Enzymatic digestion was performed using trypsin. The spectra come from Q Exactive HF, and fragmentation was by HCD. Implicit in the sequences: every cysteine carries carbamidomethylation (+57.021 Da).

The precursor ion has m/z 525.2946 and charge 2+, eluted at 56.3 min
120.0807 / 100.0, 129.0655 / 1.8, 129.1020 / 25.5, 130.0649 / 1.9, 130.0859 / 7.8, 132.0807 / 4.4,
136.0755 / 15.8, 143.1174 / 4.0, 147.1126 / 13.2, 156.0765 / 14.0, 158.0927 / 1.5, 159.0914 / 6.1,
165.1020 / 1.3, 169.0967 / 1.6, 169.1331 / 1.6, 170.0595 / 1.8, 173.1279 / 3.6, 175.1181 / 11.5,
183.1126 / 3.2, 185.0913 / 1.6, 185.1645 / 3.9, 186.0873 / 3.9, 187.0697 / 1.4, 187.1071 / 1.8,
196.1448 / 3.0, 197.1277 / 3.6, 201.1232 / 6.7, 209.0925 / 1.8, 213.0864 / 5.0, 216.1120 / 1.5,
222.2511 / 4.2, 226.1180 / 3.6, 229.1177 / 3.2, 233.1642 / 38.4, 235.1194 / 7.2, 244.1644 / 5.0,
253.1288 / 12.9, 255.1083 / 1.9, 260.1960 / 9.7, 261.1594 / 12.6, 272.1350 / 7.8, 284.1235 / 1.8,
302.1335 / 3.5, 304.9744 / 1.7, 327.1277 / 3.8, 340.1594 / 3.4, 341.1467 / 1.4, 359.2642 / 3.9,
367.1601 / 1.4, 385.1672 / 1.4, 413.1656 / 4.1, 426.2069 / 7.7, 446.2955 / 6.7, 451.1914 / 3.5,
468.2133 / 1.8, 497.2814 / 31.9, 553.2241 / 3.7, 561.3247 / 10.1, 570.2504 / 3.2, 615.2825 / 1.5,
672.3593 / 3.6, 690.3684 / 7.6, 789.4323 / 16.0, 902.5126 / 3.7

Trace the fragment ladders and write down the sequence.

With m/z 525.2946 and charge 2+, the precursor has a neutral mass of 1048.575 Da.

The y ladder begins at 19.018 (water plus a proton) and is read from the C-terminus:
y1 147.1126: +128.0948 = K
y2 260.1960: +113.0834 = L/I
y3 359.2642: +99.0682 = V
y4 446.2955: +87.0313 = S
y5 561.3247: +115.0292 = tentatively D
y6 690.3684: +129.0437 = E
y7 789.4323: +99.0639 = V
y8 902.5126: +113.0803 = L/I
Whole peptide (MH+) minus the last y ion: 147.07 = F

These singly charged ions give only part of the sequence: FLVE<gap 115.0292>SVLK. I and L are not distinguished.

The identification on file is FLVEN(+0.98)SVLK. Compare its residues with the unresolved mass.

N(+0.98) accounts for the 115.0292 gap (calc. 115.027).
Peptide mass: 1048.580 Da (calculated).

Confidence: 99%
Ion assignments:
ion	m/z
Imm-F	120.0807
y1-H2O	129.1020
y1-NH3	130.0859
y1	147.1126
internal SV-H2O	169.0967
internal SV	187.1071
internal VE-CO	201.1232
internal VE	229.1177
a2	233.1642
y2	260.1960
b2	261.1594
internal N(+0.98)SV-H2O	284.1235
internal N(+0.98)SV	302.1335
y3	359.2642
y4	446.2955
y5	561.3247
y6-H2O	672.3593
y6	690.3684
y7	789.4323
y8	902.5126